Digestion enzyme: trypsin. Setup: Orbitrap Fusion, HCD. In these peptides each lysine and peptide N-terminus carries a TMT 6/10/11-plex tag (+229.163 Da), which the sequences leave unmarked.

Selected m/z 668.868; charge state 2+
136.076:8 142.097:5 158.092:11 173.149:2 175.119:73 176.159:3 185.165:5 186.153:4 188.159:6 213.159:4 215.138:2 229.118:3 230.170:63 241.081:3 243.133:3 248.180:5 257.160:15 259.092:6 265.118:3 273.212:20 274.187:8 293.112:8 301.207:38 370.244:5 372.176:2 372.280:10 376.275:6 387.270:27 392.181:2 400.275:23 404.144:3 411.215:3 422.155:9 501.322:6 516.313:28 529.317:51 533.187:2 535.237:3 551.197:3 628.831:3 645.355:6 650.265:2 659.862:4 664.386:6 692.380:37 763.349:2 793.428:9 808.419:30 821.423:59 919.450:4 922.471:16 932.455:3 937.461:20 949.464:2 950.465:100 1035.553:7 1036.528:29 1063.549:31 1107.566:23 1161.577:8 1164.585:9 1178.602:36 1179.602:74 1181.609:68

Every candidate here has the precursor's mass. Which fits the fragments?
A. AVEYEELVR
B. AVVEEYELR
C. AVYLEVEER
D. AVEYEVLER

AVEYEELVR (A). b and y ions matched in the spectrum: 15 for A, 5 for B, 5 for C and 11 for D.

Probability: 99%
Identified fragments: 136.076 immonium Y | 158.092 y1-NH3 | 175.119 y1 | 185.165 LV-CO internal | 213.159 LV internal | 215.138 EL-CO internal | 229.118 VE internal | 230.170 intact tag | 241.081 EE-H2O internal | 243.133 EL internal | 257.160 y2-NH3 | 259.092 EE internal | 265.118 EY-CO internal | 273.212 a1 | 274.187 y2 | 293.112 EY internal | 301.207 b1 | 370.244 y3-NH3 | 372.176 EEL internal | 372.280 a2 | 387.270 y3 | 392.181 VEY internal | 400.275 b2 | 404.144 EYE-H2O internal | 422.155 EYE internal | 501.322 a3 | 516.313 y4 | 529.317 b3 | 535.237 YEEL internal | 551.197 EYEE internal | 645.355 y5 | 659.862 precursor-H2O²⁺ | 664.386 a4 | 692.380 b4 | 793.428 a5 | 808.419 y6 | 821.423 b5 | 919.450 y7-H2O | 922.471 a6 | 932.455 b6-H2O | 937.461 y7 | 950.465 b6 | 1035.553 a7 | 1036.528 y8 | 1063.549 b7